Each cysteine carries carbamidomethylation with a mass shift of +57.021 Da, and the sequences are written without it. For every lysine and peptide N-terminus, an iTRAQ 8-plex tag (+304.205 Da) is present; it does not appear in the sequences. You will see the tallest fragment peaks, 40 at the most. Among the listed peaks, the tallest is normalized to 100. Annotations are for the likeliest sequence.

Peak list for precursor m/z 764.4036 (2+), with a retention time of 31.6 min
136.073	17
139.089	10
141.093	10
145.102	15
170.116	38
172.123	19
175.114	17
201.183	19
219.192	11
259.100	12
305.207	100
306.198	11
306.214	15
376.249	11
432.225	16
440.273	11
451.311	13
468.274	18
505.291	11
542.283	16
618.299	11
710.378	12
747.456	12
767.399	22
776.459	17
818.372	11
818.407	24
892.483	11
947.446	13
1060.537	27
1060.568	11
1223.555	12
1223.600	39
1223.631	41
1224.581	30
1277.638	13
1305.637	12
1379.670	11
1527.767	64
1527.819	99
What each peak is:
m/z 432.225: y3 +EQR
m/z 618.299: y5 +GE
m/z 818.407: y7 +SL
m/z 947.446: y8 +E
m/z 1060.537: y9 +L
m/z 468.274: b1 +Y
m/z 440.273: a1
m/z 136.073: immonium Y
Candidate sequences: {"YLESLGEEQR": "90%"}
Modifications: only the fixed ones
Molecular formula: C59[13C]7H106N17[15N]O23
Intensity explained: 15%
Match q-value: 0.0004
Source protein: Nucleobindin-1 (NUCB1, A0ABI8A8I7)
Residues: 212-221
Protein's organism: Felis catus

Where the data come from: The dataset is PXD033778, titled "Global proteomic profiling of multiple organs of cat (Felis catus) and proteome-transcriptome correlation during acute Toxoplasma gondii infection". Derived from Felis catus. Proteins were cut into peptides with trypsin. Spectra were acquired on TripleTOF 5600.